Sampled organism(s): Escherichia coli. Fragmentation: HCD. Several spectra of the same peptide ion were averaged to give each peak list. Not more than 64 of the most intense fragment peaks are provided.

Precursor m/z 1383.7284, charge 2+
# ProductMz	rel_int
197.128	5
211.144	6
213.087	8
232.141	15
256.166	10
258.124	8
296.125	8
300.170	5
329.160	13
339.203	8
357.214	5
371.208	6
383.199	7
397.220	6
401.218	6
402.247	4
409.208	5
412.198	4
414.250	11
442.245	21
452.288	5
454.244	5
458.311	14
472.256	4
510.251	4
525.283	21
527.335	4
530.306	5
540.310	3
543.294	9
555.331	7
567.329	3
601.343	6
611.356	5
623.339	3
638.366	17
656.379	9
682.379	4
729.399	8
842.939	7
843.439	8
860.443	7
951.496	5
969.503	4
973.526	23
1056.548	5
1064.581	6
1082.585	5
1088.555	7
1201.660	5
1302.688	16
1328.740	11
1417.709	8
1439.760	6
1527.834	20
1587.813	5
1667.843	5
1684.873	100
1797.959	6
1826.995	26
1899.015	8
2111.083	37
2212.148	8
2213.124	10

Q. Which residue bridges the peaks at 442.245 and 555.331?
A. The residue matching the gap of 113.086 is leucine or isoleucine (L/I), residue mass 113.084.

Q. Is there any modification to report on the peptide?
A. Negative.

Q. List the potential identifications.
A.
* IAAWLTPDTIPGLDTLDLMQAQQVR [99%]

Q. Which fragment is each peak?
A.
211.144 → int(IP)
213.087 → int(PD)
256.166 → b3
258.124 → int(AW)
300.170 → int(WL)
329.160 → int(AAW)
371.208 → int(AWL)
383.199 → int(PGLD)
401.218 → int(WLT)
402.247 → y3
414.250 → a4
442.245 → b4
472.256 → int(AWLT)
527.335 → a5
530.306 → y4
555.331 → b5
601.343 → y5
638.366 → b6-H2O
656.379 → b6
729.399 → y6
842.939 → y15^2
843.439 → y15^2+i
860.443 → y7
951.496 → b9-H2O
969.503 → b9
973.526 → y8
1064.581 → b10-H2O
1082.585 → b10
1088.555 → y9
1302.688 → y11
1417.709 → y12
1587.813 → y14
1667.843 → y15-NH3
1684.873 → y15
1797.959 → y16
1899.015 → y17
2111.083 → y19
2212.148 → y20
2213.124 → y20+i

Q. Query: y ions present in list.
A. y3, y4, y5, y6, y7, y8, y9, y11, y12, y14, y15, y16, y17, y19 and y20.